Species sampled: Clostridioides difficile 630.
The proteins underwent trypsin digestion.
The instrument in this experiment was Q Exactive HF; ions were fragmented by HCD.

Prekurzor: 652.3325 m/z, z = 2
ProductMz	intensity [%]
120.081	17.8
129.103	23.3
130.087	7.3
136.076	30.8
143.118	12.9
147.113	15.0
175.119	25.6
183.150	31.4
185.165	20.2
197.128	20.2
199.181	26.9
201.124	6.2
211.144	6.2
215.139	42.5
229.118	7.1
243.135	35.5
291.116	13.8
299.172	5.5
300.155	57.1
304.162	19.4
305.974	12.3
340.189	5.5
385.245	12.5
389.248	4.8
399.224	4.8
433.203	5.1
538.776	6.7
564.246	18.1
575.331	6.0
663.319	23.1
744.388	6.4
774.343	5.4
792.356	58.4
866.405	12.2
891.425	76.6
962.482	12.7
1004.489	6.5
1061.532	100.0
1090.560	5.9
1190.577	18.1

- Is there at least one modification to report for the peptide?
  Yes. To be listed: deamidation on Q2.

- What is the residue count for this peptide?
  Its length is 11 residues.

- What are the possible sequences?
  - IQ[Deamidated]GLVEVMEER (99%)

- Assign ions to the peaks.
  y9 = 1061.532 | y7 = 891.425 | y6 = 792.356 | b3 = 300.155 | a2 = 215.139 | b2 = 243.135 | y1 = 175.119 | y5 = 663.319 | y2 = 304.162 | y10 = 1190.577 | y4 = 564.246 | VE internal = 229.118 | VE-CO internal = 201.124 | y6-H2O = 774.343 | y3 = 433.203 | Q[Deamidated]GLV internal = 399.224

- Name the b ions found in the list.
  b2 and b3.

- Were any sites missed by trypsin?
  None were missed.

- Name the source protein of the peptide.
  (R)-2-hydroxyisocaproyl-CoA dehydratase alpha subunit (hadB, Q5U924), residues 390 to 400 (not unique: other genes encoding it, 2).